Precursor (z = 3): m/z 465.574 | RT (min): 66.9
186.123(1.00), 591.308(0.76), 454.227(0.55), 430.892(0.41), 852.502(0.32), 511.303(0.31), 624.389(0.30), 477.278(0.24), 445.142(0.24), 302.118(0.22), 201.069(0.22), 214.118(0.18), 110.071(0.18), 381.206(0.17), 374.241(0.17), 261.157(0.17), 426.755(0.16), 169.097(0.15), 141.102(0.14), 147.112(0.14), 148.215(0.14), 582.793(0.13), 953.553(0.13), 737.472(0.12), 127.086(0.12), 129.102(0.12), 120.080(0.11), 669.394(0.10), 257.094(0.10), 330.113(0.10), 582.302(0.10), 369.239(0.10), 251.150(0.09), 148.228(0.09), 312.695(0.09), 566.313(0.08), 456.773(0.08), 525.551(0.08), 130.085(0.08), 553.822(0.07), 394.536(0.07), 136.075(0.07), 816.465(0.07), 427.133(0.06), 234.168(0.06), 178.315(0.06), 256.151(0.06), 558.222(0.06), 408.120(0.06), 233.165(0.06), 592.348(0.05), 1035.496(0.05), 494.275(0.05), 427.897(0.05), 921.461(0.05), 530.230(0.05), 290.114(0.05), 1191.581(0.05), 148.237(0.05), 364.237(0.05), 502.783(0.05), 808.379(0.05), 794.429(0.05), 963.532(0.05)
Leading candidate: NVC[Nethylmaleimide]TDILHLNK - secure, 99%
Mods: N-ethylmaleimide on C3
Chemical formula: C60H99N17O19S
Bonds covered: 9 of 10
Observed mass: 1393.700 Da
Specificity: one end was not made by the enzyme
Peak assignments:
| m/z | ion |
|---|---|
| 110.071 | H immonium |
| 129.102 | y1-H2O |
| 130.085 | y1-NH3 |
| 147.112 | y1 |
| 186.123 | a2 |
| 214.118 | b2 |
| 251.150 | LH internal |
| 256.151 | y4²⁺ |
| 261.157 | y2 |
| 302.118 | C[Nethylmaleimide]T-CO internal |
| 312.695 | y5²⁺ |
| 330.113 | C[Nethylmaleimide]T internal |
| 364.237 | ILH internal |
| 369.239 | y6²⁺ |
| 374.241 | y3 |
| 426.755 | y7²⁺ |
| 427.133 | C[Nethylmaleimide]TD-H2O internal |
| 445.142 | C[Nethylmaleimide]TD internal |
| 477.278 | y8²⁺ |
| 494.275 | y4-NH3 |
| 511.303 | y4 |
| 582.302 | y9-H2O²⁺ |
| 582.793 | y9-NH3²⁺ |
| 591.308 | y9²⁺ |
| 624.389 | y5 |
| 737.472 | y6 |
| 852.502 | y7 |
| 953.553 | y8 |

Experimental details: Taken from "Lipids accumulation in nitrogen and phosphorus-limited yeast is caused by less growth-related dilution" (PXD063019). Species in the dataset: Yarrowia lipolytica and Rhodotorula toruloides. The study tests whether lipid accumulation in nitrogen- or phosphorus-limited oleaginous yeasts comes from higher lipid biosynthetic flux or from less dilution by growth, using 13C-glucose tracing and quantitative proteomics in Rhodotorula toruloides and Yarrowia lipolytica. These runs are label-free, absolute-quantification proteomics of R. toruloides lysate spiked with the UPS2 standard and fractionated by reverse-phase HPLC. Digestion of the proteins employed trypsin. Fragmented by HCD.